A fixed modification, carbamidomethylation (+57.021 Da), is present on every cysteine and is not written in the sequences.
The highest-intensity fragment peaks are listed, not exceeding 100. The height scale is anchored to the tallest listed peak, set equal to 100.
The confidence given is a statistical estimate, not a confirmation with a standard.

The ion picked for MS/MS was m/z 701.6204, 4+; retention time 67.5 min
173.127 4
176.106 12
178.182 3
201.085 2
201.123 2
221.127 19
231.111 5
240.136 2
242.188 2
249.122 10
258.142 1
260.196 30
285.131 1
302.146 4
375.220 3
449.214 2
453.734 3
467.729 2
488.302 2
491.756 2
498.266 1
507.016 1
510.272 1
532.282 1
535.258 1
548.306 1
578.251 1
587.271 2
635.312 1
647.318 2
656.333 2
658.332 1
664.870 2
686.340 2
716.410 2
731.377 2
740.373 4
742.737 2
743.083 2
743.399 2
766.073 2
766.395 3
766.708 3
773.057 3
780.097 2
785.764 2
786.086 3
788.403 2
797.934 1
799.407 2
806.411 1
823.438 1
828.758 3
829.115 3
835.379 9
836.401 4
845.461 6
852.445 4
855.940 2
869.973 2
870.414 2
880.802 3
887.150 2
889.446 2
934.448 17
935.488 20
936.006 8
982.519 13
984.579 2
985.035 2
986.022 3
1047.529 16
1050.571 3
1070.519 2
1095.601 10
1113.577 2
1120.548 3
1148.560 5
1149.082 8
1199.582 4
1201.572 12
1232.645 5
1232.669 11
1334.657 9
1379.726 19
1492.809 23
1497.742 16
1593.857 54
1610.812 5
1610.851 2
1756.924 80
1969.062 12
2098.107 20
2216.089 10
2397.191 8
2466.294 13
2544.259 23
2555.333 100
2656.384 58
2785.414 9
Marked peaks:
260.196 → y2
375.220 → y3
488.302 → y4
716.410 → y6
845.461 → y7
982.519 → y8
491.756 → y8^2
1095.601 → y9
548.306 → y9^2
1232.669 → y10
1379.726 → y11
1492.809 → y12
1593.857 → y13
1756.924 → y14
1969.062 → y16
985.035 → y16^2
2098.107 → y17
742.737 → y18^3
785.764 → y19^3
828.758 → y20^3
2555.333 → y21
852.445 → y21^3
2656.384 → y22
249.122 → b2
578.251 → b5
835.379 → b7
934.448 → b8
467.729 → b8^2
1047.529 → b9
656.333 → b11^2
2544.259 → b21
869.973 → y14-H2O^2
2466.294 → y20-H2O
231.111 → b2-H2O
302.146 → b3-H2O
647.318 → b11-H2O^2
221.127 → a2
201.085 → int AE
258.142 → int EK
285.131 → int FH
Peptide call: FTAEEKEVLYTLFHLHEEVIDIK [0.99]
Chemical formula: C131H199N29O39
Mass error: +1.6 ppm
Bonds covered: 20 of 22
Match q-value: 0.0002
Protein match: Regulatory protein zeste (z, P09956)
Residues: 56-78
Order not shown by the fragments: E18-V19, I22-K23

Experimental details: Biological source: Drosophila melanogaster. S2 nuclear extract immunoprecipitated with antibody-coupled protein A Sepharose, SDS elution, TCA precipitation, SDC reduction/alkylation, trypsin digestion, SDB-RPS StageTip cleanup; nanoLC C18 reverse phase, Orbitrap Fusion Lumos, DDA with HCD. Sample details: strain: S2 cells; material: nuclear extract; extract: immunoprecipitation eluate. Protein digestion was performed with trypsin. Which instrument? Orbitrap Fusion Lumos.